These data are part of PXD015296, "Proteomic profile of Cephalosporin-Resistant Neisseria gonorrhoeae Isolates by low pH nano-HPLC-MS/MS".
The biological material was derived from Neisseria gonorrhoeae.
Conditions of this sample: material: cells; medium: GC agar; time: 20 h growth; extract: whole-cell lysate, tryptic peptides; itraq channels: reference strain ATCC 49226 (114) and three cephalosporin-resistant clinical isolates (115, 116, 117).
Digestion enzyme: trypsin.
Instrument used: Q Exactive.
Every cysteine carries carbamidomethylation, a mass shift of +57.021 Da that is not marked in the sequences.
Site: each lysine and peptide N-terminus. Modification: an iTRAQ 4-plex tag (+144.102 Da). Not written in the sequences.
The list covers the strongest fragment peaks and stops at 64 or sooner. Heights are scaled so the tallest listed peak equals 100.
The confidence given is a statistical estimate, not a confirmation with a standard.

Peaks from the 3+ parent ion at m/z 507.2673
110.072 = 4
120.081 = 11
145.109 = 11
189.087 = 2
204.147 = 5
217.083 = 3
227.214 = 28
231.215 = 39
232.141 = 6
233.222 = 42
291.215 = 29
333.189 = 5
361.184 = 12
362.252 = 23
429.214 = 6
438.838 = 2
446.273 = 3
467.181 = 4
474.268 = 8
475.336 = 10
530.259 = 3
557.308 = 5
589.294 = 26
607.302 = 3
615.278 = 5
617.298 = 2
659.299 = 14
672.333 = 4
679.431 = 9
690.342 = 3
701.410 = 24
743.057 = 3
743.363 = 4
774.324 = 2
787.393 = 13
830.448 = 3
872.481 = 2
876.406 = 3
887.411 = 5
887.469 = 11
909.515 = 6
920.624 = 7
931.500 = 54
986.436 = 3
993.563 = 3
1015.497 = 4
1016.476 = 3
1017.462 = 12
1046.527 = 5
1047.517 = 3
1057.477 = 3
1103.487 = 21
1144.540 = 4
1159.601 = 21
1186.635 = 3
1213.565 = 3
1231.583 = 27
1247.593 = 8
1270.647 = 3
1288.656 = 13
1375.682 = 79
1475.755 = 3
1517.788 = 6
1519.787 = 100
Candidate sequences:
1. SELDTEGFLAK with a sodium ion in place of a proton (+21.982 Da) (unlocalised) (0.90)
Precursor neutral mass: 1518.780 Da
Marked peaks:
m/z 1519.787: parent
m/z 931.500: y7
m/z 291.215: y1
m/z 589.294: b4
m/z 362.252: y2
m/z 1159.601: y9
m/z 1288.656: y10
m/z 361.184: b2
m/z 145.109: cleaved tag
m/z 120.081: immonium F
m/z 475.336: y3
m/z 679.431: y5
m/z 474.268: b3
m/z 232.141: b1
m/z 204.147: a1
m/z 1046.527: y8
m/z 333.189: a2
m/z 672.333: b5-H2O
m/z 446.273: a3
m/z 1270.647: y10-H2O
m/z 690.342: b5
m/z 830.448: y6